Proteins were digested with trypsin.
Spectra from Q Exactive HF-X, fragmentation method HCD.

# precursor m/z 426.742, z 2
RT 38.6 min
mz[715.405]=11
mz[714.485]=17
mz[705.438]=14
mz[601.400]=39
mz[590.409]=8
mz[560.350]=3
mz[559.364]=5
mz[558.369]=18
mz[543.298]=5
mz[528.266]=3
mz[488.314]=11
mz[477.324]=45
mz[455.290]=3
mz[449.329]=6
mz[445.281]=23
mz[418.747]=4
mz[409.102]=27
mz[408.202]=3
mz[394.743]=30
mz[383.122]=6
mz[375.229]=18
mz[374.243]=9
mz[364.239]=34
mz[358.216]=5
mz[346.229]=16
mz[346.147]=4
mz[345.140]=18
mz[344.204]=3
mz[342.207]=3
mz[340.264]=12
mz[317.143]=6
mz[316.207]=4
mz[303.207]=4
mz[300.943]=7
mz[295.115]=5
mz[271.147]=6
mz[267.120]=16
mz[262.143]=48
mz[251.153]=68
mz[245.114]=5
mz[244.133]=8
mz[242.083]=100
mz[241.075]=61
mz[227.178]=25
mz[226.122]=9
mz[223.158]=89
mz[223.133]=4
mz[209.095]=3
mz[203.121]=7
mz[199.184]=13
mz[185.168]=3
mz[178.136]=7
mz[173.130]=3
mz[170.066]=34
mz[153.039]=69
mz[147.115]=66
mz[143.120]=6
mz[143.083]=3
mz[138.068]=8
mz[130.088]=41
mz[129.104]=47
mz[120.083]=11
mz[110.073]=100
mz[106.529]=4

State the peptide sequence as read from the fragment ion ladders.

For the precursor at m/z 426.742 in charge state 2+, the neutral mass is 851.469 Da.

With water plus a proton (19.018) as the starting point, the y ladder from the C-terminus reads:
y1 147.115: +128.097 = K
y? 303.207: +156.092 = a gap (could be R, or G + V, in either order)
y? 374.243: +71.036 = A
y? 445.281: +71.038 = A
y? 558.369: +113.088 = L/I
y? 705.438: +147.069 = F
Gap from the last y ion to MH+: 147.04 = M(+15.99)

b ions in order from the N-terminus, measured from a proton (1.007):
b2 295.115: +294.108 = a gap (could be F + M(+15.99), or M + Y, in either order)
b3 408.202: +113.087 = L/I

These singly charged ions give only part of the sequence: M(ox)FLAA(156.092 Da)K. Read L as L or I.

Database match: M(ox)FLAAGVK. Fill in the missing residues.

156.092 = GV (calculated 156.090)
Whole peptide: calculated 851.458 Da, measured 851.469.

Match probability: 0.99
Ion assignments:
y1 147.115
y3 303.207
y4 374.243
y5 445.281
y6 558.369
y7 705.438
b2 295.115
b3 408.202
y1-18 129.104
y1-17 130.088
b3-64 344.204
b6-64 543.298
a2 267.120
parent-64^2 394.743
immonium F 120.083